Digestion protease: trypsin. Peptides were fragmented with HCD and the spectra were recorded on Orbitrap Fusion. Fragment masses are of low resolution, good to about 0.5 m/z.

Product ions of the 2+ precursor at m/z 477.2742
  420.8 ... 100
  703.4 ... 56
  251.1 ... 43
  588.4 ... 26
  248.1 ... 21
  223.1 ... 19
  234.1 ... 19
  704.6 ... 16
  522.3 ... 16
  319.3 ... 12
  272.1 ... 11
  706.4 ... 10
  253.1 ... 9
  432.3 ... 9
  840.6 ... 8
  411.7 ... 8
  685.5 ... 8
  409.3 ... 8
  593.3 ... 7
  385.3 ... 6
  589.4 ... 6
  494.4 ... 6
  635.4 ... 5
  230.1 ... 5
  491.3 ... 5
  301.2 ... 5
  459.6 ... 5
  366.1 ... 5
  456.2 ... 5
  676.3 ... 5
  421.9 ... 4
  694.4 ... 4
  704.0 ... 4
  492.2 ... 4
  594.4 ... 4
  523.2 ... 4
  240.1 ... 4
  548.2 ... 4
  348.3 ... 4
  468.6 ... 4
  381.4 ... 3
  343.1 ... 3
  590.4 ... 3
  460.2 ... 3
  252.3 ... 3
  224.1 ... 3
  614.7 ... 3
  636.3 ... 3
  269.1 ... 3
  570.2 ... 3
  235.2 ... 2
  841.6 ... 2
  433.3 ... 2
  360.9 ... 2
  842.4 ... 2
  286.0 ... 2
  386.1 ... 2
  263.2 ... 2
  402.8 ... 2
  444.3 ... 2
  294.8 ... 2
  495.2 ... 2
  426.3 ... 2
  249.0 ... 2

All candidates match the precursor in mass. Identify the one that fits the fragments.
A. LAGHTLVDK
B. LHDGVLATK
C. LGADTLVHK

(B)
Looking at matched b and y ions, we get 6 for A, 13 for B and 3 for C.

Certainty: 99%
Fragment assignments:
248.1,y2
319.3,y3
432.3,y4
588.4,y6
703.4,y7
840.6,y8
420.8,y8^2+
251.1,b2
522.3,b5
635.4,b6
706.4,b7
301.2,y3-H2O
685.5,y7-H2O
348.3,b3-H2O
223.1,a2
433.3,y4 isotope
523.2,b5 isotope
589.4,y6 isotope
636.3,b6 isotope
841.6,y8 isotope